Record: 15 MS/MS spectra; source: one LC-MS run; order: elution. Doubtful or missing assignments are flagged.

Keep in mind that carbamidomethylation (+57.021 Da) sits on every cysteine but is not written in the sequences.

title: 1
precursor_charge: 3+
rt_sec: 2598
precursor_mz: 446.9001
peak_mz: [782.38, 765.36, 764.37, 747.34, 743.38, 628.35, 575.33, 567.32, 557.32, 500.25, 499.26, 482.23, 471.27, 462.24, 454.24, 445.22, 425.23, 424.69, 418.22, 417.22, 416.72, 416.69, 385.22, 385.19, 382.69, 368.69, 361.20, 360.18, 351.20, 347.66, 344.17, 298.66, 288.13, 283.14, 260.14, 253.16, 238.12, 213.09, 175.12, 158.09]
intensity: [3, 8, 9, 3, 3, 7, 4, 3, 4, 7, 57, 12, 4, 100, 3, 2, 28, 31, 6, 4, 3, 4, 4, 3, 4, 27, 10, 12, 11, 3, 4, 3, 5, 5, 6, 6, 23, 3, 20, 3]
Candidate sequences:
  IRDNPD[-18.0106]AITWR (confidence 70%)
Ions assigned: 158.09: y1-NH3 | 175.12: y1 | 253.16: b2-NH3 | 260.14: int(TW-CO) | 288.13: int(TW) | 298.66: b5²⁺ | 344.17: y2-NH3 | 361.20: y2 | 382.69: b7²⁺ | 385.22: b3 | 445.22: y3-NH3 | 462.24: y3 | 471.27: a4 | 482.23: b4-NH3 | 499.26: b4 | 557.32: y4-H2O | 575.33: y4 | 628.35: y5-H2O | 743.38: y6 | 747.34: b7-NH3 | 764.37: b7

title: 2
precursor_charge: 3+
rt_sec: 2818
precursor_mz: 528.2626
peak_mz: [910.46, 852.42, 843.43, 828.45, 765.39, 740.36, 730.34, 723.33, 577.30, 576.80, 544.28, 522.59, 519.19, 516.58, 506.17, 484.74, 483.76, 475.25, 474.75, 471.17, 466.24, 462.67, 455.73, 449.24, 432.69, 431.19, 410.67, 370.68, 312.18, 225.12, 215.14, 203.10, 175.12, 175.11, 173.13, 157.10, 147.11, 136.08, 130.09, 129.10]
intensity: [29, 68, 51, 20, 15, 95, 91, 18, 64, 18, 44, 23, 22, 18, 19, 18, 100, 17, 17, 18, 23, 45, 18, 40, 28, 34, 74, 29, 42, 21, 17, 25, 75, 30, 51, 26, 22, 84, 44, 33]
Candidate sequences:
  M[+15.9949]T[-18.0106]SILEGIYQHHR (confidence 50%)
  M[+15.9949]TS[-18.0106]ILEGIYQHHR (confidence 35%)
Same sequence; the site is what is uncertain.
Ions assigned under the best match: 136.08: Y immonium | 175.12: y1 | 225.12: y3²⁺ | 312.18: y2 | 370.68: y5²⁺ | 431.19: b4 | 449.24: y3 | 455.73: y7²⁺ | 522.59: prec-NH3³⁺ | 544.28: b5 | 576.80: y9²⁺ | 577.30: y4 | 723.33: y5-NH3 | 730.34: b7 | 740.36: y5 | 843.43: b8 | 910.46: y7

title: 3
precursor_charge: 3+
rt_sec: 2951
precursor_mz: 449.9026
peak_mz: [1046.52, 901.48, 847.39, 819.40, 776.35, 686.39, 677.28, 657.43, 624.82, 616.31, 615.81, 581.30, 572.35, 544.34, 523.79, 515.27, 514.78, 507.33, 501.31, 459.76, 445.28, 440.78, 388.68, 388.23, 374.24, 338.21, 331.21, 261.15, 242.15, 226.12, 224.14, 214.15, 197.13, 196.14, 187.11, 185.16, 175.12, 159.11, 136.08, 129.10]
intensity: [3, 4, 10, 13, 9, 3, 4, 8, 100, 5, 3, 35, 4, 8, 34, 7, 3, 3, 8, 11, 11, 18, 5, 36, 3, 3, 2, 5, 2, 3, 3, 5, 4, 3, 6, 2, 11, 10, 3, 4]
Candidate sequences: unknown

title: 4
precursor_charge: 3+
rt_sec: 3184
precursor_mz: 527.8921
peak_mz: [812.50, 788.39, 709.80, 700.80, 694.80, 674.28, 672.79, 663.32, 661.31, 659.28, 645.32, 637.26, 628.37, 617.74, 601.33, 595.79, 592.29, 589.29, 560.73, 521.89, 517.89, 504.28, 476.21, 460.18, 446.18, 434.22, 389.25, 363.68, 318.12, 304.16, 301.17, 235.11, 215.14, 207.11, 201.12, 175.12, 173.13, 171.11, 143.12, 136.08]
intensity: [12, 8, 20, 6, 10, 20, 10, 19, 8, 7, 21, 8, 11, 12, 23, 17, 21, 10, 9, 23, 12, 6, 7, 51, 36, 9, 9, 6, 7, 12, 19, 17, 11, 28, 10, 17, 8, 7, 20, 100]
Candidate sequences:
  YALYGSPEAGTVCR with a calcium ion in place of two protons (+37.947 Da) (unlocalised) (confidence 90%)
Ions assigned: 136.08: Y immonium | 173.13: int(TV-CO) | 175.12: y1 | 201.12: int(TV) | 207.11: a2 | 235.11: b2 | 318.12: y2-NH3 | 434.22: y3 | 521.89: prec-H2O³⁺ | 592.29: y5 | 617.74: y11²⁺ | 663.32: y6 | 674.28: y12²⁺ | 700.80: y13-H2O²⁺ | 709.80: y13²⁺

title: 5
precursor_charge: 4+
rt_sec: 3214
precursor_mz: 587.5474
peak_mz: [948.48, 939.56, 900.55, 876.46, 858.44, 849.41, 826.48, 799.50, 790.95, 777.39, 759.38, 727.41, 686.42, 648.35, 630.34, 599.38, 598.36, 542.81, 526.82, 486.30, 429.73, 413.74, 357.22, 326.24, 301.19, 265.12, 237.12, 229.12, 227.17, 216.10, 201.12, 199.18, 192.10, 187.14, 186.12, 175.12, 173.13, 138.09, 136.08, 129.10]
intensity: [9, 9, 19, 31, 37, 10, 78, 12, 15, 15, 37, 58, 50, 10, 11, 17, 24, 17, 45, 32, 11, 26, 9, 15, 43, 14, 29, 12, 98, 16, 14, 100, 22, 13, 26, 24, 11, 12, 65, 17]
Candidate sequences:
  YTDNGESPAQT[-18.0106]STITISIGKPGK (confidence 15%)
  YTDNGESPAQTST[-18.0106]ITISIGKPGK (confidence 15%)
  YTDNGESPAQTS[-18.0106]TITISIGKPGK (confidence 10%)
Same sequence; the site is what is uncertain.
Ions assigned under the best match: 129.10: y1-H2O | 136.08: Y immonium | 186.12: y2-H2O | 237.12: a2 | 265.12: b2 | 301.19: y3 | 486.30: y5 | 599.38: y6 | 686.42: y7 | 790.95: y16²⁺ | 799.50: y8 | 900.55: y9

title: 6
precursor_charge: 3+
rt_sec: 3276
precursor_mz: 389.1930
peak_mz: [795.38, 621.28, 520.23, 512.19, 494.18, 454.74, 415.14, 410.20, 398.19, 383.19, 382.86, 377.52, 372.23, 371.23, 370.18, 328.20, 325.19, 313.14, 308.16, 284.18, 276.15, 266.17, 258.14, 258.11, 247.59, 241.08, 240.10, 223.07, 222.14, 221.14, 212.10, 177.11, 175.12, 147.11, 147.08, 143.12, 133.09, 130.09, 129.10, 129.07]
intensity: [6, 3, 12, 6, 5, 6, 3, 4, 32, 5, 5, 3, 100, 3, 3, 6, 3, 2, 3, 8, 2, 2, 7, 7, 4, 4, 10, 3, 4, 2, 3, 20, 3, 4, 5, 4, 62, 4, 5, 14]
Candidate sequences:
  EQIGLIPDEK and an aluminium ion in place of three protons (+23.958 Da), position not fixed by the fragments (confidence 90%)
Ions assigned: 129.10: y1-H2O | 130.09: y1-NH3 | 147.11: y1 | 240.10: b2-H2O | 241.08: b2-NH3 | 247.59: y4-H2O²⁺ | 258.11: b2 | 258.14: y2-H2O | 276.15: y2 | 313.14: y5²⁺ | 383.19: prec-H2O³⁺ | 398.19: y7²⁺ | 410.20: b4-H2O | 415.14: y3 | 454.74: y8²⁺ | 494.18: y4-H2O | 512.19: y4 | 795.38: y7

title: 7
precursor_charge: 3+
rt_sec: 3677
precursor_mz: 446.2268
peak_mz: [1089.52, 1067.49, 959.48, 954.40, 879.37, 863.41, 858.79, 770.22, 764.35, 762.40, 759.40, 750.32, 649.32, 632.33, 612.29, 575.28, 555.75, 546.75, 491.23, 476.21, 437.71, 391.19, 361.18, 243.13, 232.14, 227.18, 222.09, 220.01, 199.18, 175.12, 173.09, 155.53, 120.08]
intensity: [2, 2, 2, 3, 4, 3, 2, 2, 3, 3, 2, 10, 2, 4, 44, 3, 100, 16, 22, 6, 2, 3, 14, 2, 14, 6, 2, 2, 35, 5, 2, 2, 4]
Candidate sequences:
  LIEAEAIVDEGR with a sodium ion in place of a proton (+21.982 Da) (unlocalised) (confidence 90%)
Ions assigned: 175.12: y1 | 199.18: a2 | 227.18: b2 | 232.14: y2 | 243.13: int(IE) | 361.18: y3 | 476.21: y4 | 491.23: y9²⁺ | 546.75: y10-H2O²⁺ | 555.75: y10²⁺ | 575.28: y5 | 612.29: y11²⁺ | 649.32: b6 | 759.40: y7 | 762.40: b7

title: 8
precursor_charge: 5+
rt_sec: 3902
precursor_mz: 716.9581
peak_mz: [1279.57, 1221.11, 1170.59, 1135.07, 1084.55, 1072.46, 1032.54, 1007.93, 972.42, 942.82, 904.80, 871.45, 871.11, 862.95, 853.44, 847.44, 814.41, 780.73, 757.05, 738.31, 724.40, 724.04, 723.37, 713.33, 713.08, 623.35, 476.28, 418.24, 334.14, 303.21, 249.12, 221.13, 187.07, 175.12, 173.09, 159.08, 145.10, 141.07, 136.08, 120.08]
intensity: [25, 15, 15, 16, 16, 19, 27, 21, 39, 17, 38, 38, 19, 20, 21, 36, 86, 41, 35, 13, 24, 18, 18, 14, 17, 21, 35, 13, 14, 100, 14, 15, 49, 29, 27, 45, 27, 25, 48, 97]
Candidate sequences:
  GEFTGTYITAVTATSN[+0.9840]EIKESPLHGTQNTIN[+0.9840]KR (confidence 70%)
  GEFTGTYITAVTATSNEIKESPLHGTQN[+0.9840]TIN[+0.9840]KR (confidence 5%)
Same sequence; the site is what is uncertain.
Ions assigned under the best match: 120.08: F immonium | 136.08: Y immonium | 145.10: int(TA-CO) | 159.08: a2 | 173.09: int(TA) | 175.12: y1 | 187.07: b2 | 221.13: int(FT-CO) | 249.12: int(FT) | 303.21: y2 | 334.14: b3 | 418.24: y3 | 723.37: y19³⁺ | 738.31: b7-H2O | 757.05: y20³⁺ | 780.73: y21³⁺ | 814.41: y22³⁺ | 847.44: y23³⁺ | 853.44: y15-H2O²⁺ | 871.11: y24³⁺ | 871.45: y24³⁺ 13C | 904.80: y25³⁺ | 1032.54: y9 | 1084.55: y19²⁺ | 1135.07: y20²⁺ | 1170.59: y21²⁺ | 1221.11: y22²⁺

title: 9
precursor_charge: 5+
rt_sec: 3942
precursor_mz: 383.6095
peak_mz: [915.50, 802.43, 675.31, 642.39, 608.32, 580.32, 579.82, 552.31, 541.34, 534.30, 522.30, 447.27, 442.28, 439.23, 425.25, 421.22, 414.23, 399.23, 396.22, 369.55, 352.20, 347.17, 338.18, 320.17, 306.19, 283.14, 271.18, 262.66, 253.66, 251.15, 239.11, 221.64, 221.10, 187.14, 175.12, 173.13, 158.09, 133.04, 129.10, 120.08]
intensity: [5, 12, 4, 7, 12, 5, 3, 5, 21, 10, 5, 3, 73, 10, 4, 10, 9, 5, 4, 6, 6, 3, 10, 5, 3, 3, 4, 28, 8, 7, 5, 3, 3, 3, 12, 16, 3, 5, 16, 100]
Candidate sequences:
  SLHTLFGDKLCTVAT[-18.0106]LR (confidence 85%)
Ions assigned: 120.08: F immonium | 133.04: C(cam) immonium | 158.09: y1-NH3 | 173.13: a2 | 175.12: y1 | 221.10: int(HT-H2O) | 221.64: y4²⁺ | 239.11: int(HT) | 251.15: int(LH) | 262.66: y5-NH3²⁺ | 271.18: y5²⁺ | 320.17: b3-H2O | 338.18: b3 | 352.20: int(LHT) | 414.23: int(GDKL) | 421.22: b4-H2O | 425.25: y4-NH3 | 439.23: b4 | 442.28: y4 | 522.30: y9²⁺ | 534.30: b5-H2O | 541.34: y5 | 552.31: b5 | 579.82: y10²⁺ | 608.32: y11²⁺ | 642.39: y6 | 802.43: y7 | 915.50: y8

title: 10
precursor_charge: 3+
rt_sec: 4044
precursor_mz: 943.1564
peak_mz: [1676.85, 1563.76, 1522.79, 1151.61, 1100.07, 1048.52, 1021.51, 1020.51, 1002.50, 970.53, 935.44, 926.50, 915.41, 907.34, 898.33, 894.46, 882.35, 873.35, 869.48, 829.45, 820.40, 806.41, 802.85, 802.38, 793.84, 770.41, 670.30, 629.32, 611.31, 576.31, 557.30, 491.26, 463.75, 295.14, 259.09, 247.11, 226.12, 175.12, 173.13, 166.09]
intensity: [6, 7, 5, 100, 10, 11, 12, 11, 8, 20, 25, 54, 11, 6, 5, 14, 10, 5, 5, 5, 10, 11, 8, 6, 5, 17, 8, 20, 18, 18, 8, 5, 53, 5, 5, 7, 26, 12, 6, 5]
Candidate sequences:
  LATGTGQPPAPQSVEEIPQPPLQQSTR (confidence 90%)
Ions assigned: 175.12: y1 | 226.12: int(QP) | 259.09: int(EE) | 463.75: y8²⁺ | 491.26: y4 | 576.31: y10²⁺ | 611.31: b7-H2O | 629.32: b7 | 670.30: int(PQSVEE) | 806.41: b9-NH3 | 829.45: y7 | 894.46: b10 | 926.50: y8 | 1100.07: y20²⁺ | 1151.61: y10 | 1522.79: y13 | 1563.76: b16 | 1676.85: b17

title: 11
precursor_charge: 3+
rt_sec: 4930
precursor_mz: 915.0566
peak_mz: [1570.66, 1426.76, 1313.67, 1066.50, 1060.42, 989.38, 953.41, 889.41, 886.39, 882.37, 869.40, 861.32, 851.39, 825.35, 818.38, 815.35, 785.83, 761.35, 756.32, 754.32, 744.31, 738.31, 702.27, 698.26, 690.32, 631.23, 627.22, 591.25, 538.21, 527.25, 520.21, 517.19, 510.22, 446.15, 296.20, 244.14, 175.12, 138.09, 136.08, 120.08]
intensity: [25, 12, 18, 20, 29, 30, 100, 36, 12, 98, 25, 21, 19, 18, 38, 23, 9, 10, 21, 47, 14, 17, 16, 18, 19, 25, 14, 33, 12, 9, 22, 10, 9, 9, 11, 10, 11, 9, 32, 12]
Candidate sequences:
  TSEGYFALGGASDQDAIAGAYAEM[+31.9898]CR (confidence 40%)
Ions assigned: 120.08: F immonium | 136.08: Y immonium | 175.12: y1 | 446.15: int(SDQD) | 510.22: a5 | 538.21: b5 | 627.22: y4 | 698.26: y5 | 738.31: b7-H2O | 744.31: y13²⁺ | 756.32: b7 | 851.39: b8-H2O | 861.32: y6 | 869.40: b8 | 989.38: y8 | 1060.42: y9 | 1570.66: b16

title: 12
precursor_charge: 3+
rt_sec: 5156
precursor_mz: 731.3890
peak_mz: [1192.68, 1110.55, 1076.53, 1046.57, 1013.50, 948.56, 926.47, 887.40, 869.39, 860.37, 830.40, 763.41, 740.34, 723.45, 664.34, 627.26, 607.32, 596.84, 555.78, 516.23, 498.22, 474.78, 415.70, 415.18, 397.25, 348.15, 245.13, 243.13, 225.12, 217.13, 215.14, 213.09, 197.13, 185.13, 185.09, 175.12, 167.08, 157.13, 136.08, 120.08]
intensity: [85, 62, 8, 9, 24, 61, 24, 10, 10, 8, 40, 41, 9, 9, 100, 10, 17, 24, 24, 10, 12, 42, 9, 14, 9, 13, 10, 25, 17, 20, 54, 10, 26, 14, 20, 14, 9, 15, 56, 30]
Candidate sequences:
  ELETN[+0.9840]GIEIPFPQQVVHIK (confidence 80%)
Ions assigned: 120.08: F immonium | 215.14: a2 | 225.12: b2-H2O | 243.13: b2 | 397.25: y3 | 415.18: int(N[+0.9840]GIE) | 474.78: y8²⁺ | 596.84: y10²⁺ | 627.26: b6-H2O | 723.45: y6 | 740.34: b7-H2O | 869.39: b8-H2O | 887.40: b8 | 948.56: y8 | 1192.68: y10

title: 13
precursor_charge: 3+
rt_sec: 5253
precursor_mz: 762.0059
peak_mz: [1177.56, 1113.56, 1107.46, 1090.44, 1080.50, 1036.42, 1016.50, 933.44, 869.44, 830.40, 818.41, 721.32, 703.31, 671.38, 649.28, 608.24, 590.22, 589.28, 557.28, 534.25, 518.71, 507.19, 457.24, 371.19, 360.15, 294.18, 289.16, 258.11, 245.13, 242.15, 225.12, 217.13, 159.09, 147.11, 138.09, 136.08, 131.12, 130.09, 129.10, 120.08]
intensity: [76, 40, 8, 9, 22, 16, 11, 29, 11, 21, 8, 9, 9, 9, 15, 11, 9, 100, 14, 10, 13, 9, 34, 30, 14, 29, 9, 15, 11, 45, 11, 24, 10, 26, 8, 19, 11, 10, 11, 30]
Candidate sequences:
  IQEYDTNN[+0.9840]GAPFDM[+15.9949]TIYFK (confidence 70%)
  IQEYDTN[+0.9840]NGAPFDM[+15.9949]TIYFK (confidence 30%)
Same sequence; the site is what is uncertain.
Ions assigned under the best match: 120.08: F immonium | 129.10: y1-H2O | 130.09: y1-NH3 | 136.08: Y immonium | 147.11: y1 | 217.13: int(PF-CO) | 225.12: b2-NH3 | 242.15: b2 | 245.13: int(PF) | 258.11: int(QE) | 294.18: y2 | 360.15: int(PFD) | 371.19: b3 | 457.24: y3 | 507.19: int(PFDM[+15.9949]) | 534.25: b4 | 557.28: y9-CH4SO²⁺ | 589.28: y9²⁺ | 608.24: int(PFDM[+15.9949]T) | 649.28: b5 | 671.38: y5 | 721.32: int(PFDM[+15.9949]TI) | 818.41: y6 | 869.44: y7-CH4SO | 933.44: y7 | 1016.50: y8-CH4SO | 1036.42: b9 | 1080.50: y8 | 1107.46: b10 | 1113.56: y9-CH4SO | 1177.56: y9

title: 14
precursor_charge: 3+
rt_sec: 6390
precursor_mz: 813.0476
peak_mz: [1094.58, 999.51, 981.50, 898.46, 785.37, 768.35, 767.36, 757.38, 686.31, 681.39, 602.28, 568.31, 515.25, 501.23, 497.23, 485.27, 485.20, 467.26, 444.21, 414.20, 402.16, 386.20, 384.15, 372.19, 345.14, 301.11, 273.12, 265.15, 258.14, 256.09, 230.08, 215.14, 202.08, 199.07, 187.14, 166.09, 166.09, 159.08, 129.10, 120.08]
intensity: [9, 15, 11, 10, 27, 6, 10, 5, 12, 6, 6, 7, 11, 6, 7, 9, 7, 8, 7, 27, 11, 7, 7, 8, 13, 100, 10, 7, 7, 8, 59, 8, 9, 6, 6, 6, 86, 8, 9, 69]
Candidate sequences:
  NDAITGGGVLTINDAEETGADTGVF (confidence 90%)
Ions assigned: 120.08: F immonium | 159.08: int(TG) | 166.09: y1 | 187.14: int(IT-CO) | 202.08: a2 | 215.14: int(IT) | 230.08: b2 | 258.14: int(TGV) | 265.15: y2 | 273.12: a3 | 301.11: b3 | 345.14: int(TGAD) | 386.20: a4 | 414.20: b4 | 444.21: int(TIND) | 497.23: b5-H2O | 515.25: b5 | 686.31: b8 | 757.38: a9 | 767.36: y8 | 768.35: b9-NH3 | 785.37: b9 | 898.46: b10 | 981.50: b11-H2O | 999.51: b11 | 1094.58: b12-H2O

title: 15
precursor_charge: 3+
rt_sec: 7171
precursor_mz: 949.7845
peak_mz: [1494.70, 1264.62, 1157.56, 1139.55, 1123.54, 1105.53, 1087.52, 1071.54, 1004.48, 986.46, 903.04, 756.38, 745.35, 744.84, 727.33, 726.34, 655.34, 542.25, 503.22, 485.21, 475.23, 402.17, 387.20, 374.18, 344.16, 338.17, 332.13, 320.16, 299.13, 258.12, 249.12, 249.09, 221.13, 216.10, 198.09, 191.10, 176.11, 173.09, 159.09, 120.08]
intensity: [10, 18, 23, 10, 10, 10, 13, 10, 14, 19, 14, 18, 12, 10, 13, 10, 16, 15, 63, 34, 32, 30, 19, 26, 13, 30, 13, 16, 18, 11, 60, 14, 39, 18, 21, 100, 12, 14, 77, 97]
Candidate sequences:
  GSAWTPTTGNAITM[+15.9949]TFIETGANTGIFTA (confidence 60%)
Ions assigned: 120.08: F immonium | 159.09: W immonium | 173.09: y2-H2O | 191.10: y2 | 198.09: b3-H2O | 216.10: b3 | 221.13: int(TF-CO) | 249.09: int(TM[+15.9949]) | 249.12: int(TF) | 258.12: int(AW) | 320.16: y3-H2O | 338.17: y3 | 344.16: int(TGNA) | 374.18: a4 | 402.17: b4 | 475.23: a5 | 485.21: b5-H2O | 503.22: b5 | 542.25: int(PTTGNA) | 1139.55: b12-H2O | 1157.56: b12

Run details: The sample derives from Nitrososphaera viennensis EN76. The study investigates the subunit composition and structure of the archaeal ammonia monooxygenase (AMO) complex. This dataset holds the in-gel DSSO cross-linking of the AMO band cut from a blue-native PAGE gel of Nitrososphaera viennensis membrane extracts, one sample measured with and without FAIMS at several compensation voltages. Digest: trypsin. Run on Q Exactive HF, fragmented with HCD.